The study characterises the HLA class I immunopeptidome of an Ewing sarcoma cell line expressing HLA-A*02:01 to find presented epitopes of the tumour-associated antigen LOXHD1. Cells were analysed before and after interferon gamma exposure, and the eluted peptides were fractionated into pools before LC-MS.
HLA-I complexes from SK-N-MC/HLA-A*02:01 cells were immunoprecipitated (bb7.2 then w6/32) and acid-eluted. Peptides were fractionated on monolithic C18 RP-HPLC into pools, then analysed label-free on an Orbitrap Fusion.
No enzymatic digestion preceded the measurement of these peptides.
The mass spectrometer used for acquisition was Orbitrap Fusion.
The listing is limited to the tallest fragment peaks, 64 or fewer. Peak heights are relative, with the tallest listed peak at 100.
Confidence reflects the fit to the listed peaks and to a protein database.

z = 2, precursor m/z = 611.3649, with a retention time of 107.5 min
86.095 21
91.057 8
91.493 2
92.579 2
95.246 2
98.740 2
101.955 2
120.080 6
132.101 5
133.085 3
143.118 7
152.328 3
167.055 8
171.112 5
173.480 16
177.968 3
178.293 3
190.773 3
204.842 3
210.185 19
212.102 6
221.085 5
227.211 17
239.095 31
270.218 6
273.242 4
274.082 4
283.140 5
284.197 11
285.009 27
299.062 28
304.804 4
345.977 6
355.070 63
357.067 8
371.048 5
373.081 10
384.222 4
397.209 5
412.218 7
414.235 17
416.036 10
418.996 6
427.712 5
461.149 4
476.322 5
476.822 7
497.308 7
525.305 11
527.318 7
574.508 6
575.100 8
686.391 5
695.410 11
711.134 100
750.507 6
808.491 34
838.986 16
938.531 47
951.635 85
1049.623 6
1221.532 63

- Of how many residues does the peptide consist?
  It has 13 residues.

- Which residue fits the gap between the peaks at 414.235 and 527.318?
  Between the peaks lies a gap of 113.083, matching leucine or isoleucine (L/I), for which the residue mass is 113.084.

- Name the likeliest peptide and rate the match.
  GLLPSGGLLPNAL
Match confidence: 0.99

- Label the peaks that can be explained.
  86.095 → L/I immonium
132.101 → y1
143.118 → a2
171.112 → b2
283.140 → internal PNA
284.197 → b3
397.209 → y4-NH3
412.218 → internal PSGGL
414.235 → y4
497.308 → a6
525.305 → b6
527.318 → y5
695.410 → b8
808.491 → b9
938.531 → y10

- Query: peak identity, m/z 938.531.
  What appears at m/z 938.531 is y10, namely the last 10 residues (PSGGLLPNAL), charge 1+.

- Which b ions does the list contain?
  b2, b3, b6, b8 and b9.